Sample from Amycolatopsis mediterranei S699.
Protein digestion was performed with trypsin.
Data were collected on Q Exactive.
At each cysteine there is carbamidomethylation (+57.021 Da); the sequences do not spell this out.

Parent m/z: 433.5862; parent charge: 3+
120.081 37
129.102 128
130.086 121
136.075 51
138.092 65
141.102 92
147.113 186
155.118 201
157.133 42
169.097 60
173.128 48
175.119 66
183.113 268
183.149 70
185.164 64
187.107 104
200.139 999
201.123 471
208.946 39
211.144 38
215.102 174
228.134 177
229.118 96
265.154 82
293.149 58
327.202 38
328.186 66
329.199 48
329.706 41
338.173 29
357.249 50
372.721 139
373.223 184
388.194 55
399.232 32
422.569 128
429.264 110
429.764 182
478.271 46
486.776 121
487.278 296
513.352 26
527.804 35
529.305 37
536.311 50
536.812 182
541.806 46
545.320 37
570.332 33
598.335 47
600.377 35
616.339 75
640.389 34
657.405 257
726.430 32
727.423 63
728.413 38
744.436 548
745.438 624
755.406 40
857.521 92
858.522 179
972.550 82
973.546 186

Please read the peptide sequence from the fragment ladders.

Precursor record: m/z 433.5862 | charge 3+ | neutral mass 1297.737 Da.

y-ion ladder, read starting at the C-terminus, from H2O plus a proton (19.018):
y1 147.113: +128.095 = K
y3 357.249: +210.136 = a gap that may be L/I + P (this step gives no order)
y4 513.352: +156.103 = R
y5 600.377: +87.025 = S
y6 657.405: +57.028 = G
y7 744.436: +87.031 = S
y8 857.521: +113.085 = L/I
y9 972.550: +115.029 = D
End of the y ladder to MH+: 326.19 = unidentified residues

b ladder from the N-terminus, baseline proton = 1.007:
b2 228.134: +227.127 = a gap that may be A + R, or L/I + N, or Q + V (this step gives no order)
b3 327.202: +99.068 = V

That gives [gap 227.127]VDLSGSR[gap 210.136]K; these steps do not settle the rest. L stands for leucine or isoleucine, which have the same mass.

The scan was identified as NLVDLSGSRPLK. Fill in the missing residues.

- NL: calculated 227.127, observed 227.127
- PL: calculated 210.137, observed 210.136
Peptide mass: 1297.735 Da (calculated).

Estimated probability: 99%
Annotation:
129.10  y1-H2O
130.09  y1-NH3
147.11  y1
173.13  internal-LS-CO
183.11  internal-LS-H2O
183.15  internal-PL-CO
187.11  internal-VD-CO
200.14  a2
201.12  internal-LS
211.14  internal-PL
215.10  internal-VD
228.13  b2
229.12  internal-DL
327.20  b3
328.19  internal-LVD
357.25  y3
372.72  y7^2
388.19  internal-SGSR
429.26  y8^2
486.78  y9^2
513.35  y4
527.80  y10-NH3^2
536.31  y10^2
600.38  y5
657.41  y6
726.43  y7-H2O
744.44  y7
857.52  y8
972.55  y9